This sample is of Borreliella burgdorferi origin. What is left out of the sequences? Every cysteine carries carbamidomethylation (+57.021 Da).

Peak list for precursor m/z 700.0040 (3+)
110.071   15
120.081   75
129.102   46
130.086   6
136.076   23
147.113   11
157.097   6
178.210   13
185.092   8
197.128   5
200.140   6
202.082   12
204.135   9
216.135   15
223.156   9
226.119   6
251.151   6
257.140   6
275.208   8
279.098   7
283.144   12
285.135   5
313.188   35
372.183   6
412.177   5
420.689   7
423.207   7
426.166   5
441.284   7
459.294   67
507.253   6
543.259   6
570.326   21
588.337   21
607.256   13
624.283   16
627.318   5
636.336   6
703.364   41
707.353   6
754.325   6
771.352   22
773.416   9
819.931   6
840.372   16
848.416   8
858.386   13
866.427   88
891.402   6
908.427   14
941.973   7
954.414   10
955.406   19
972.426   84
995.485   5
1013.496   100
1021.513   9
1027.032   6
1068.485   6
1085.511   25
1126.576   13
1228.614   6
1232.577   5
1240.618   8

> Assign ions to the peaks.
m/z 147.113: y1+ +K
m/z 275.208: y2+ +K
m/z 459.294: y4+ +PS
m/z 588.337: y5+ +E
m/z 703.364: y6+ +D
m/z 866.427: y7+ +Y
m/z 1013.496: y8+ +F
m/z 507.253: y8++
m/z 1126.576: y9+ +I
m/z 1240.618: y10+ +N
m/z 423.207: b3+ +KFM(+15.99)
m/z 624.283: b5+ +SN
m/z 771.352: b6+ +F
m/z 858.386: b7+ +S
m/z 972.426: b8+ +N
m/z 1085.511: b9+ +I
m/z 543.259: b9++
m/z 1232.577: b10+ +F
m/z 129.102: y1-H2O+
m/z 130.086: y1-NH3+
m/z 441.284: y4-H2O+
m/z 570.326: y5-H2O+
m/z 848.416: y7-H2O+
m/z 995.485: y8-H2O+
m/z 607.256: b5-NH3+
m/z 707.353: b6-CH4SO+
m/z 754.325: b6-NH3+
m/z 840.372: b7-H2O+
m/z 420.689: b7-H2O++
m/z 908.427: b8-CH4SO+
m/z 954.414: b8-H2O+
m/z 955.406: b8-NH3+
m/z 1021.513: b9-CH4SO+
m/z 1068.485: b9-NH3+
m/z 157.097: internal PS-CO
m/z 185.092: internal PS
m/z 202.082: internal SN
m/z 216.135: internal SK
m/z 279.098: internal YD
m/z 313.188: internal PSK
m/z 426.166: internal FYD
m/z 120.081: imm(F)
m/z 136.076: imm(Y)

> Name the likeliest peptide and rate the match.
KFM(+15.99)SNFSNIFYDEPSKK (prob. 99%)

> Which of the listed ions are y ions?
y1, y2, y4, y5, y6, y7, y8, y9 and y10.